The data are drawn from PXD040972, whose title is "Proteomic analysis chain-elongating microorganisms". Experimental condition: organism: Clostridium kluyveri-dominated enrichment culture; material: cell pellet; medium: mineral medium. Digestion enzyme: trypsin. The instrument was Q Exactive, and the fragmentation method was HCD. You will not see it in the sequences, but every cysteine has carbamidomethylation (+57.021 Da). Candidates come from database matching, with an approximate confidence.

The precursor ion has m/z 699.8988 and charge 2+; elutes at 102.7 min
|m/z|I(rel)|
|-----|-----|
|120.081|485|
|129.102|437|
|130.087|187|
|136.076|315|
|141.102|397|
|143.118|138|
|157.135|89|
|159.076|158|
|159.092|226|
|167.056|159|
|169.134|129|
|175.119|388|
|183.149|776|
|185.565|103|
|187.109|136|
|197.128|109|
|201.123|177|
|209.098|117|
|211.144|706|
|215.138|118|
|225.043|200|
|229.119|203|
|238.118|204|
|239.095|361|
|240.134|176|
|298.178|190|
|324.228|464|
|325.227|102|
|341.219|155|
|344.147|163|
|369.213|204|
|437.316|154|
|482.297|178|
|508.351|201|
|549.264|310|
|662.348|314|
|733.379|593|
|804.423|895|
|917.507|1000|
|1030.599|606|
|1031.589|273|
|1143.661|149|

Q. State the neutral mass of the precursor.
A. The neutral mass is 1397.783 Da, from (m/z − 1.00728) × 2.

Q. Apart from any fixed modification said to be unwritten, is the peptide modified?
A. No, none to report.

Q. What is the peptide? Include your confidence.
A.
* ASPLLLAALTSGER | 0.99

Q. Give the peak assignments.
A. {"917.507": "y9", "804.423": "y8", "183.149": "internal PL-28", "211.144": "internal PL", "1030.599": "y10", "733.379": "y7", "324.228": "internal PLL", "175.119": "y1", "662.348": "y6", "549.264": "y5", "369.213": "b4", "238.118": "b3-18", "508.351": "internal PLLLA", "298.178": "internal SPL", "482.297": "b5", "159.076": "b2", "341.219": "a4", "1143.661": "y11", "215.138": "internal LT", "197.128": "internal LT-18"}

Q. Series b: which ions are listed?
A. b2, b4 and b5.

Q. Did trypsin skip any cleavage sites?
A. No, none.

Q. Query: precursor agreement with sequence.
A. The calculated m/z equals 699.9012; accordingly, the error equals -3.4 ppm.

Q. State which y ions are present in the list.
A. y1, y5, y6, y7, y8, y9, y10 and y11.